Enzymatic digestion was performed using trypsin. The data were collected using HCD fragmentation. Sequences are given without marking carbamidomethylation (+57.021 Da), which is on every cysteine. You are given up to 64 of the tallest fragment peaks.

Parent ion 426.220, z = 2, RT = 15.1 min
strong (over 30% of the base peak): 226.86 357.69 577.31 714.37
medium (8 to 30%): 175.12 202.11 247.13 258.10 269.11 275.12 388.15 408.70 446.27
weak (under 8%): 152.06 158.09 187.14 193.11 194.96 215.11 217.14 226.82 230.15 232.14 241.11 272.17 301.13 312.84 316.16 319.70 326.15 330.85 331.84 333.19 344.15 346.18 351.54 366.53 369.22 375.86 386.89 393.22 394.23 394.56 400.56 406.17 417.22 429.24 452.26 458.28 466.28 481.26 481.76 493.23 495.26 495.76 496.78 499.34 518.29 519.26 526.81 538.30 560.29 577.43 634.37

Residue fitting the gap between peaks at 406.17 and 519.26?
The peaks are 113.09 apart, matching leucine or isoleucine (L/I) with residue mass 113.08.

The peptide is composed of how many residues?
Length: 7 residues.

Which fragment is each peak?
175.12 → y1+
232.14 → y2+
333.19 → y3+
446.27 → y4+
577.31 → y5+
714.37 → y6+
357.69 → y6++
275.12 → b2+
406.17 → b3+
519.26 → b4+
158.09 → y1-NH3+
215.11 → y2-NH3+
316.16 → y3-NH3+
429.24 → y4-NH3+
560.29 → y5-NH3+
388.15 → b3-H2O+
247.13 → a2+
417.22 → precursor-H2O++
241.11 → internal HM-CO
269.11 → internal HM

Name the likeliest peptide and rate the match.
HHMITGR (confident, 99%)